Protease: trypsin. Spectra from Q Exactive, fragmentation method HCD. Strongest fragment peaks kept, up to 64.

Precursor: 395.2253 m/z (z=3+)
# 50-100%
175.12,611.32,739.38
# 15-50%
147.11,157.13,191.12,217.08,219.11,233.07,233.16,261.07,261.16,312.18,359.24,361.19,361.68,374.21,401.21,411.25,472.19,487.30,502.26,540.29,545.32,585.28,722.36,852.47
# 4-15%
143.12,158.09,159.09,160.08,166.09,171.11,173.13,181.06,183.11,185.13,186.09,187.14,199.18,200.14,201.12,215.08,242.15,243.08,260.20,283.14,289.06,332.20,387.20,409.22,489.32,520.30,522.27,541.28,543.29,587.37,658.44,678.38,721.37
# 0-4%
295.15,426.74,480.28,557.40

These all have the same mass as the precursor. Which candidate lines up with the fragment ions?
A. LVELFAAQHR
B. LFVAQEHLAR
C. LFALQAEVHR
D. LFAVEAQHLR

Answer C: LFALQAEVHR. How many b and y ions does each candidate match? 2 for A, 3 for B, 10 for C and 5 for D.

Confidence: 99%
Peak identities:
175.12 → y1
312.18 → y2
411.25 → y3
540.29 → y4
611.32 → y5
739.38 → y6
852.47 → y7
426.74 → y7^2
261.16 → b2
332.20 → b3
158.09 → y1-NH3
295.15 → y2-NH3
721.37 → y6-H2O
722.36 → y6-NH3
361.19 → y6-H2O^2
361.68 → y6-NH3^2
233.16 → a2
157.13 → int(AL-CO)
185.13 → int(AL)
191.12 → int(FA-CO)
219.11 → int(FA)
242.15 → int(LQ)